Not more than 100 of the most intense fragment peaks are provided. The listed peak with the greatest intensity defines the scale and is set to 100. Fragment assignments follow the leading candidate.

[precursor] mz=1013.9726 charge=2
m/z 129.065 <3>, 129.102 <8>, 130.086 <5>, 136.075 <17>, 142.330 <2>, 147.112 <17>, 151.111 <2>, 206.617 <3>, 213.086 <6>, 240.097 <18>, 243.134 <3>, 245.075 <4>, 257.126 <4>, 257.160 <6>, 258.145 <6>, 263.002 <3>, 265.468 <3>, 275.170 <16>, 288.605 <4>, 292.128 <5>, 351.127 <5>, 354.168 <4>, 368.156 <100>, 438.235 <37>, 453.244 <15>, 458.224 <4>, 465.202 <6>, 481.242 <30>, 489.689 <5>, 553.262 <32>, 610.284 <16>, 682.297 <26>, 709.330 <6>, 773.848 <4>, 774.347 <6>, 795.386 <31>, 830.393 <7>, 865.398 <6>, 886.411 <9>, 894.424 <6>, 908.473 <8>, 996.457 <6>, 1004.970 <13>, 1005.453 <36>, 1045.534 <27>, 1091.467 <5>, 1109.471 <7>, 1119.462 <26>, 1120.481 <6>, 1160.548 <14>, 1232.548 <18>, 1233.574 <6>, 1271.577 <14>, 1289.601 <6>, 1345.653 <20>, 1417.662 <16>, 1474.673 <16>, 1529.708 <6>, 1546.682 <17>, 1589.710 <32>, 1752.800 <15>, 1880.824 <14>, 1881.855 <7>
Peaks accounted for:
129.10,y1-H2O
130.09,y1-NH3
136.08,immonium Y
147.11,y1
240.10,b2
243.13,internal LE
245.08,internal ED
257.13,internal QQ
257.16,y2-H2O
258.15,y2-NH3
275.17,y2
292.13,internal YQ
351.13,b3-NH3
368.16,b3
438.24,y3
453.24,a4
481.24,b4
553.26,y4
610.28,b5
682.30,y5
709.33,y11++
773.85,y12++
774.35,y12++ M+1
795.39,y6
830.39,y13++
894.42,y14++
908.47,y7
1004.97,precursor-H2O++
1005.45,precursor-NH3++
1045.53,y8
1091.47,a9
1119.46,b9
1160.55,y9
1232.55,b10
1271.58,y10-NH3
1345.65,b11
1417.66,y11
1474.67,b12
1546.68,y12
1589.71,b13
1752.80,b14
1880.82,b15
Leading candidate: (-17.03)-QQQLEEQDHLLEDYQK
Confidence in the match: high
Modified residues: cyclisation to pyroglutamate on the N-terminus; Chemical formula: C87H131N23O33; Calculated mass: 2025.9280 Da; Share of listed intensity explained: 88%; Backbone bonds with an ion: 13 of 15; Organism: Homo sapiens

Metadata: The biological source of the sample is Homo sapiens. Fragmentation type: HCD.